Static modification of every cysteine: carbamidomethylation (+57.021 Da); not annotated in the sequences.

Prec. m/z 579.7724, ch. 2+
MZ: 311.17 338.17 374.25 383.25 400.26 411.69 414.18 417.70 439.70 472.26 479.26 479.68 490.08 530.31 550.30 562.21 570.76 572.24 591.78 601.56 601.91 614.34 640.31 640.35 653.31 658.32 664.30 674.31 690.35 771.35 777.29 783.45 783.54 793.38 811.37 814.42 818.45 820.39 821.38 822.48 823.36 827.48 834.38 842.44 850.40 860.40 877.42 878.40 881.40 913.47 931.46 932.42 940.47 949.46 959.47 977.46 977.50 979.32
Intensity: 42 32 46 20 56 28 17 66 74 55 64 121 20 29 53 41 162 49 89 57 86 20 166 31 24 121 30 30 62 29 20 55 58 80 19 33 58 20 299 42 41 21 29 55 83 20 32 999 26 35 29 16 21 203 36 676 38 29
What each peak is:
  338.17 y3
  439.70 b8^2
  472.26 b4
  570.76 precursor-H2O^2
  640.31 b6-H2O
  658.32 b6
  793.38 a7
  821.38 b7
  850.40 a8
  860.40 b8-H2O
  878.40 b8
  959.47 b9-H2O
  977.46 b9
Proposed peptide: RTVDEGYGVY, 95%
Theoretical neutral mass: 1157.5353 Da; Error: -4.4 ppm; Matched intensity: 59%; Bonds covered: 5 of 9; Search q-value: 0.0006; Precursor neutral mass: 1157.530 Da; Cleavage: one end was not made by the enzyme

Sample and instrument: Protease used: trypsin. MS2 spectra: CID, acquired on timsTOF Pro.